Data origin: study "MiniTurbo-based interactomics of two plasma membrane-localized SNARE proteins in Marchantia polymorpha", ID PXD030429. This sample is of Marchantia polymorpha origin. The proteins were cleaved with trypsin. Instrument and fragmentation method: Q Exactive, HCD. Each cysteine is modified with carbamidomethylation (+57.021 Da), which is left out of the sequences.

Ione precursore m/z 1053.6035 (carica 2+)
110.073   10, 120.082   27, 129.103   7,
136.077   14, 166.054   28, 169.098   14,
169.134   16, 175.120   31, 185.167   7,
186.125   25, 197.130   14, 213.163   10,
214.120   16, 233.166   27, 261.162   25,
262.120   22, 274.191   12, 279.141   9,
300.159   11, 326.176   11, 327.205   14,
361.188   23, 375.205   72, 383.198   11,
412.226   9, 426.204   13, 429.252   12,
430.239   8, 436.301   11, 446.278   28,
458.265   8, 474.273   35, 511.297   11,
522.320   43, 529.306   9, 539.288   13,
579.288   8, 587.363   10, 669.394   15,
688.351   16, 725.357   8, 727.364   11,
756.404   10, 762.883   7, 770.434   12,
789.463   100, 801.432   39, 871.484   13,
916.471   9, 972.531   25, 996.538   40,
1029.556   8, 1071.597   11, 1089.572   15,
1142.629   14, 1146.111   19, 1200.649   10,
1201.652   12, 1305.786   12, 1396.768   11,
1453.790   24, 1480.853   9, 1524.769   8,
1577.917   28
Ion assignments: [(175.120, "y1"), (274.191, "y2"), (688.351, "y6"), (801.432, "y7"), (916.471, "y8"), (1029.556, "y9"), (1142.629, "y10"), (1480.853, "y13"), (1577.917, "y14"), (789.463, "y14++"), (213.163, "b2"), (458.265, "b5"), (529.306, "b6"), (1305.786, "b13"), (511.297, "b6-H2O"), (587.363, "b12-NH3++"), (185.167, "a2"), (326.176, "int DLP"), (383.198, "int DLPG")]
Sequences that fit: {"LVSSAAPPLKLIDLPGMEVR": "secure"}
Mods: none
Chemical formula: C95H164N24O27S
Theoretical neutral mass: 2105.1918 Da
Precursor error: +0.3 ppm
Explained intensity: 30%
Bonds covered: 11 of 19
Source protein: dynamin GTPase (AXG93_1838s1110, A0A176WGT2)
Taxon: Marchantia polymorpha
Precursor neutral mass: 2105.192 Da
Residues the ladder does not order: L1-V2, S3-A5, P8-K10, P15-E18